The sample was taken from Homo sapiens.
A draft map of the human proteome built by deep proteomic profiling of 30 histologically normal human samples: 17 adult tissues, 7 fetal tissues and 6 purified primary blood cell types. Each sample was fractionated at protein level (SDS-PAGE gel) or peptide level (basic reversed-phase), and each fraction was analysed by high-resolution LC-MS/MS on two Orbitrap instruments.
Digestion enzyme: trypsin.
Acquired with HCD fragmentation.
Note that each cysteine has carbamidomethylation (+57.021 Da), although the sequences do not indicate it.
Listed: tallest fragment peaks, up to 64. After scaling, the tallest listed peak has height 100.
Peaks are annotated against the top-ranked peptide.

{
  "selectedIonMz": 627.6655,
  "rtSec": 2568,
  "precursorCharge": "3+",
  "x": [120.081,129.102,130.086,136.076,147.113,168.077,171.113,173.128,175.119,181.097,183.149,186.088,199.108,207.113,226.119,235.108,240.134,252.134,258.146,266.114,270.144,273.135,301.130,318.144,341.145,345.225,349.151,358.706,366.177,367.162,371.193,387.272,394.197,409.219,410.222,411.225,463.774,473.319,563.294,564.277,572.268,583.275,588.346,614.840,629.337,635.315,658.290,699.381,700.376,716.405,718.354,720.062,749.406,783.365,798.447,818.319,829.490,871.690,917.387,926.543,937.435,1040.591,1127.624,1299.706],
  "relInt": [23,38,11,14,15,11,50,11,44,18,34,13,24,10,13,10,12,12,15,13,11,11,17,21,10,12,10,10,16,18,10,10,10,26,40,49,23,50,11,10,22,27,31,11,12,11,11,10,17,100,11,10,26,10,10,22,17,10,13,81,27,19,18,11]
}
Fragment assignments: {"y1 +K": 147.11, "y4 +GLR": 473.32, "y5 +D": 588.35, "y6 +Q": 716.41, "y6^2": 358.71, "y7 +I": 829.49, "y8 +P": 926.54, "y8^2": 463.77, "y9 +N": 1040.59, "y10 +S": 1127.62, "y11^2 +T": 614.84, "y12 +A": 1299.71, "y14^2 +PT": 749.41, "b2 +QG": 186.09, "y1-H2O": 129.10, "y1-NH3": 130.09, "y6-NH3": 699.38, "b2-H2O": 168.08, "b3-NH3": 266.11, "b4-H2O": 366.18, "b4-NH3": 367.16, "b6-H2O": 564.28, "b7-H2O": 635.32, "b10-H2O": 937.44, "int. GL": 171.11, "int. PT-H2O": 181.10, "int. PT": 199.11, "int. PTA-H2O": 252.13, "int. PTA": 270.14, "int. TPTA": 371.19, "int. PTATSN": 572.27}
Possible peptides:
1. QGPTPTATSNPIQDGLRK, 99%
Monoisotopic mass: 1879.9752 Da
Precursor error: -0.3 ppm
Matched intensity: 57%
Source protein: Xin actin-binding repeat-containing protein 1 (XIRP1, Q702N8)
Protein positions: 1078-1095